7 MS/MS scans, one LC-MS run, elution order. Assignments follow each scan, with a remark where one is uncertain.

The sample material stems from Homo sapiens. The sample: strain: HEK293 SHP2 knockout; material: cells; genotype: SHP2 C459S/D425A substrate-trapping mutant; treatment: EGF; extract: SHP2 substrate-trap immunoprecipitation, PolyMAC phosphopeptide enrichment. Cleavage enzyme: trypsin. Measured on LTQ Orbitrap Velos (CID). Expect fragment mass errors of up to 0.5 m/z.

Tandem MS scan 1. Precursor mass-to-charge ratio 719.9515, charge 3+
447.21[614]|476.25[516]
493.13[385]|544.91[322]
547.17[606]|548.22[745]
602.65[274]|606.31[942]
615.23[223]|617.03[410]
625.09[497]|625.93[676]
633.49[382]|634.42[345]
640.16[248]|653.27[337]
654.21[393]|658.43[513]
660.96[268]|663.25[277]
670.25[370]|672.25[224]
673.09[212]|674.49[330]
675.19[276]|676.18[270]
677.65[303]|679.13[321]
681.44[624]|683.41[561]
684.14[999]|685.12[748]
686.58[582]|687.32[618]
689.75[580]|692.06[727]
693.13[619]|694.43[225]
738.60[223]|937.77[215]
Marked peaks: no ion series assigned
Best candidate: unassigned

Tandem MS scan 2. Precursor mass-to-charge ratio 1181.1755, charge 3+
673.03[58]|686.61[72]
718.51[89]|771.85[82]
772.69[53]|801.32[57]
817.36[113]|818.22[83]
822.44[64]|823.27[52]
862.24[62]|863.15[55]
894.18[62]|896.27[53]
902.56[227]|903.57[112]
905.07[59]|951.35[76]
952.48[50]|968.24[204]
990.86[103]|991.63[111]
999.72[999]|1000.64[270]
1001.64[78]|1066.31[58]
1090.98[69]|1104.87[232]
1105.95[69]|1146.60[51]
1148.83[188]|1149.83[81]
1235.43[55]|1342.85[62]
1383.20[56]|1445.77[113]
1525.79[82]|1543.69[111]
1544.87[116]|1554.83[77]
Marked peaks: 1235.43 -> y10; 1543.69 -> y27²⁺; 1445.77 -> b12; 1525.79 -> y14-H3PO4; 999.72 -> y19-H3PO4²⁺; 991.63 -> y26³⁺ or y18²⁺
Best candidate: EHSTNKNVFINC[+58.0055]LSSGKSEGDDS[+79.9663]GFTEDQTR via the M+1 peak
Estimated confidence: doubtful, 35%
Runners-up: EHSTNKNVFINC[+58.0055]LSSGKSEGDDSGFTEDQT[+79.9663]R via the M+1 peak (doubtful, 10%); EHSTNKNVFINC[+58.0055]LSSGKSEGDDSGFT[+79.9663]EDQTR via the M+1 peak (doubtful, 10%); EHSTNKNVFINC[+58.0055]LSS[+79.9663]GKSEGDDSGFTEDQTR via the M+1 peak (doubtful, 10%)

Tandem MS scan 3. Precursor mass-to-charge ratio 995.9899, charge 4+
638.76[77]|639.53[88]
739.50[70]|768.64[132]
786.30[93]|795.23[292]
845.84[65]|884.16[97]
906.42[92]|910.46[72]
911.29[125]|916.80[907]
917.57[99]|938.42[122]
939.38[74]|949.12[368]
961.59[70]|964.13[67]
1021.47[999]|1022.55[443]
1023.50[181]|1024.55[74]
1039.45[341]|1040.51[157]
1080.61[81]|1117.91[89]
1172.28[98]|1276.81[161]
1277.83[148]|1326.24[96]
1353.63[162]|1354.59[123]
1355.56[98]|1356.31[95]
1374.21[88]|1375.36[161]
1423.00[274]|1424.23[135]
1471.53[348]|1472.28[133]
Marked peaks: 1080.61 -> y10; 1276.81 -> y12; 638.76 -> y12²⁺; 795.23 -> y15²⁺; 1172.28 -> y21²⁺; 884.16 -> y24³⁺; 1374.21 -> y25²⁺; 916.80 -> y25³⁺; 1423.00 -> y26²⁺; 949.12 -> y26³⁺; 1471.53 -> y27²⁺; 739.50 -> b5; 938.42 -> b7; 1039.45 -> b8; 961.59 -> y9-H2O; 845.84 -> y23-H2O³⁺; 1021.47 -> b8-H2O; 939.38 -> b7 isotope; 1022.55 -> b8-H2O isotope; 1040.51 -> b8 isotope; 1277.83 -> y12 isotope
Best candidate: RY[+79.9663]EPIQATPPPPPLPSQY[+79.9663]AQPSQPVTSASLHIHSK via the M+1 peak
Estimated confidence: tentative, 50%
Runners-up: RY[+79.9663]EPIQATPPPPPLPS[+79.9663]QYAQPSQPVTSASLHIHSK via the M+1 peak (doubtful, 20%); RY[+79.9663]EPIQATPPPPPLPSQYAQPS[+79.9663]QPVTSASLHIHSK via the M+1 peak (doubtful, 10%)

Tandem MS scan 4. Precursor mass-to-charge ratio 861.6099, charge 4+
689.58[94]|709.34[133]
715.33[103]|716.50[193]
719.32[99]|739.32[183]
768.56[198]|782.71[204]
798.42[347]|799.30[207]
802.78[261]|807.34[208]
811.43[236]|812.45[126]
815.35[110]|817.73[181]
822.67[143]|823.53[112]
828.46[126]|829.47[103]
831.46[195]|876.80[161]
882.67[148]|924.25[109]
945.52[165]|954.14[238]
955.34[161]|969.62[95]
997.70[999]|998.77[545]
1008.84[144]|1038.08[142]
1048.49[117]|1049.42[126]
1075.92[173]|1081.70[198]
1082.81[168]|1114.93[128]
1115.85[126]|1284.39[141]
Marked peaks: 715.33 -> y5; 1048.49 -> y8; 954.14 -> y16²⁺; 997.70 -> y17²⁺; 1114.93 -> y19²⁺; 1081.70 -> y29³⁺; 798.42 -> b9; 709.34 -> b8-H2O; 882.67 -> y22³⁺ or b17²⁺; 799.30 -> b9 isotope
Best candidate: LSPPSSSAASSY[+79.9663]SFSDLNSTRGDADM[+15.9949]Y[+79.9663]DLPK via the M+1 peak
Estimated confidence: doubtful, 20%
Runners-up: LS[+79.9663]PPSSSAASSYSFSDLNSTRGDADM[+15.9949]Y[+79.9663]DLPK via the M+1 peak (doubtful, 15%); LSPPSSSAASSY[+79.9663]SFSDLN[+0.9840]STRGDADM[+15.9949]Y[+79.9663]DLPK (doubtful, 15%); LSPPSSSAAS[+79.9663]SYSFSDLNSTRGDADM[+15.9949]Y[+79.9663]DLPK via the M+1 peak (doubtful, 10%)

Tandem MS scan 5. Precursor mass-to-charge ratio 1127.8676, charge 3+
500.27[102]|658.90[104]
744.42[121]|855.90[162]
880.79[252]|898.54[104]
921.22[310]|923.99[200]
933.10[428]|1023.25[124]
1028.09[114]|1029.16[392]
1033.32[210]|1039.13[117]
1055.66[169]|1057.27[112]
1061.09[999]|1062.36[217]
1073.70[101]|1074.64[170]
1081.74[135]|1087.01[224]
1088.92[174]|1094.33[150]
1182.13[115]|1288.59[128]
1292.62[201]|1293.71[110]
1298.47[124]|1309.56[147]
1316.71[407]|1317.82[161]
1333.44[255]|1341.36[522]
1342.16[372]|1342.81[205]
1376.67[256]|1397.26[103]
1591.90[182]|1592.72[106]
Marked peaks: 1316.71 -> y12; 658.90 -> y12²⁺; 1292.62 -> y24²⁺; 1341.36 -> y25²⁺; 1376.67 -> y26²⁺; 1061.09 -> y30³⁺; 500.27 -> b5; 1033.32 -> b20²⁺; 1081.74 -> b21²⁺; 1073.70 -> y21-H3PO4²⁺; 1317.82 -> y12 isotope
Best candidate: TVPDSEAPPGWDRADSGPTQPPLSLS[+79.9663]PAPETK via the M+1 peak
Estimated confidence: tentative, 50%
Runners-up: TVPDSEAPPGWDRADSGPTQPPLS[+79.9663]LSPAPETK via the M+1 peak (doubtful, 10%)

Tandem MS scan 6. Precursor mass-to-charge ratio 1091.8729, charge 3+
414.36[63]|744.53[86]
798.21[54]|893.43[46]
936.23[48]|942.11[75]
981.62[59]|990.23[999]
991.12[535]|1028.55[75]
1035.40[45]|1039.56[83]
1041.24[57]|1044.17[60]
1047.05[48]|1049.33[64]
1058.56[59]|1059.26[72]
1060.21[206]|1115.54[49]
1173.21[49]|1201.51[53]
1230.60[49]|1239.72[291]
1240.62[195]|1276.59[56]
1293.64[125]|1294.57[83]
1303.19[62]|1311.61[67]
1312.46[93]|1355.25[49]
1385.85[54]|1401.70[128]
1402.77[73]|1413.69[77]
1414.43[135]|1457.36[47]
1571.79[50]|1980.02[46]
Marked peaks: 414.36 -> y4; 1401.70 -> y13; 990.23 -> y18²⁺; 1239.72 -> y23²⁺; 1311.61 -> y25²⁺; 1413.69 -> y27²⁺; 1457.36 -> y28²⁺; 1293.64 -> b14; 936.23 -> b19²⁺; 1230.60 -> y23-H2O²⁺; 1294.57 -> b14 isotope; 1402.77 -> y13 isotope
Best candidate: TSLGSGFGSPSVTDPRPLNPSAY[+79.9663]SSTTLPAAR via the M+2 peak
Estimated confidence: tentative, 50%
Runners-up: TSLGSGFGSPSVTDPRPLNPSAYSS[+79.9663]TTLPAAR via the M+2 peak (doubtful, 15%); TSLGSGFGSPSVTDPRPLNPSAYS[+79.9663]STTLPAAR via the M+2 peak (doubtful, 10%); TSLGSGFGSPSVTDPRPLNPSAYSSTT[+79.9663]LPAAR via the M+2 peak (doubtful, 5%)

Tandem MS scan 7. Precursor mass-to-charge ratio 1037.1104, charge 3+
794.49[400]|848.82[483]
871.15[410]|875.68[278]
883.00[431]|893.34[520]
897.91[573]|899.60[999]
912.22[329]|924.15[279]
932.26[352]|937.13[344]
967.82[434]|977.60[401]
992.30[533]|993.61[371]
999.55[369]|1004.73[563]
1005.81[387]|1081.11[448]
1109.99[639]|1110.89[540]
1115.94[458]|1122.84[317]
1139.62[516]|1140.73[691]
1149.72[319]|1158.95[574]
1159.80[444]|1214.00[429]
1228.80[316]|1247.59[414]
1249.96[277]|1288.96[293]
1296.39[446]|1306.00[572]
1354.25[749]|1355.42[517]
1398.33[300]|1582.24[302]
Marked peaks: 1139.62 -> y11; 924.15 -> y16²⁺; 967.82 -> y17²⁺; 932.26 -> y24³⁺; 937.13 -> b16-H3PO4²⁺; 794.49 -> y8 or b7; 1158.95 -> y20²⁺ or b19²⁺; 1004.73 -> precursor-H3PO4³⁺
Best candidate: SDIS[+79.9663]PLTPRESS[+79.9663]PLY[+79.9663]SPTFSDSTSAVK
Estimated confidence: doubtful, 20%
Runners-up: SDIS[+79.9663]PLT[+79.9663]PRESS[+79.9663]PLYSPTFSDSTSAVK (doubtful, 10%); SDISPLTPRESS[+79.9663]PLY[+79.9663]S[+79.9663]PTFSDSTSAVK (doubtful, 10%); SDISPLT[+79.9663]PRESS[+79.9663]PLYS[+79.9663]PTFSDSTSAVK (doubtful, 10%)